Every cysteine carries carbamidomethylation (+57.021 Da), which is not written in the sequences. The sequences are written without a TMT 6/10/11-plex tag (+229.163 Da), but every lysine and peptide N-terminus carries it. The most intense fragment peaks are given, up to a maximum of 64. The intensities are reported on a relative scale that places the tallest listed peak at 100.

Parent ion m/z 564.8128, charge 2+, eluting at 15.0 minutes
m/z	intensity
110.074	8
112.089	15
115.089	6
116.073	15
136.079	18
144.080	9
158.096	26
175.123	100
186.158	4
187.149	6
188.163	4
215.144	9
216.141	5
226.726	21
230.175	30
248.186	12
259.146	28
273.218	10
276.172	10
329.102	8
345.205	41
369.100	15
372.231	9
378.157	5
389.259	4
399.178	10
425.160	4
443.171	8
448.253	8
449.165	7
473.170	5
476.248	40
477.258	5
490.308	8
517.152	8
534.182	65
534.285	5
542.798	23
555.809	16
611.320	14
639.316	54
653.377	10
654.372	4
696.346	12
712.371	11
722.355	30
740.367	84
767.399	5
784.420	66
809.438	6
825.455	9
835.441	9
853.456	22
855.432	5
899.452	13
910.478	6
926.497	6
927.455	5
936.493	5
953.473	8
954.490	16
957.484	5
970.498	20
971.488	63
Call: DMYTLTR
Chance of being right: 0.99
Alternative assignments: none close
Modified residues: only the fixed ones
Theoretical neutral mass: 1127.5848 Da
Precursor mass error: +23.2 ppm
Share of listed intensity explained: 62%
Matched peaks:
mz,ion
112.09,immonium R-17
136.08,immonium Y
158.10,y1-17
175.12,y1
187.15,int(TL-28)
215.14,int(TL)
230.18,intact tag
259.15,y2-17
276.17,y2
345.21,b1
372.23,y3-17
389.26,y3
448.25,a2
476.25,b2
477.26,b2 iso1
490.31,y4
555.81,parent-18^2+
611.32,a3
639.32,b3
653.38,y5
654.37,y5 iso1
712.37,a4
722.36,b4-18
740.37,b4
767.40,y6-17
784.42,y6
825.46,a5
835.44,b5-18
853.46,b5
936.49,b6-18

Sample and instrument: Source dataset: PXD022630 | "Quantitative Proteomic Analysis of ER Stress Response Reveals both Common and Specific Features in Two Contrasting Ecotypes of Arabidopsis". This one is from Arabidopsis thaliana. Sample conditions: material: whole seedlings. The digesting enzyme was trypsin. How were the spectra acquired? On Q Exactive, using HCD.